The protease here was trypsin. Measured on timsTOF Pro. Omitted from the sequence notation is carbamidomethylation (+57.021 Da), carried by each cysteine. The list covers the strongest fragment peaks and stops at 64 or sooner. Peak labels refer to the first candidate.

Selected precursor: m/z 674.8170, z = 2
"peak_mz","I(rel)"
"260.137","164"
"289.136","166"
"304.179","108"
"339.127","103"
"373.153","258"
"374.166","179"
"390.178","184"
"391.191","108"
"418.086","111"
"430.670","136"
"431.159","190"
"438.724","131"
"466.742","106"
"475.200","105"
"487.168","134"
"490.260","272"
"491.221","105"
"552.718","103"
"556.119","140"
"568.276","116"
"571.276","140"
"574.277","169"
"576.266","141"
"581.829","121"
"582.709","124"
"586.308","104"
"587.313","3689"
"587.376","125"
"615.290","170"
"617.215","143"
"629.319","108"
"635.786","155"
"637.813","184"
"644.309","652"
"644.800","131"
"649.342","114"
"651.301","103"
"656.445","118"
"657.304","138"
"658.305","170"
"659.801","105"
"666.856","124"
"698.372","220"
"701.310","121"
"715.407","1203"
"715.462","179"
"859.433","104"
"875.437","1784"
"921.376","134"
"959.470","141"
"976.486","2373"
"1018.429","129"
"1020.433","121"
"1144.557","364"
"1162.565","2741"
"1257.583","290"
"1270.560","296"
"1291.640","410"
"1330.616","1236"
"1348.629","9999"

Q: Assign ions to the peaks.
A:
y3+ 391.191
y4+ 490.260
y5+ 587.313
y6+ 715.407
y7+ 875.437
y8+ 976.486
y9+ 1162.565
b3+ 373.153
y3-NH3+ 374.166
y9-H2O+ 1144.557
prec+ 1348.629
int. TCK 390.178

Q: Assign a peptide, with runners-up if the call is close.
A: GEWTCKPVSER (very high)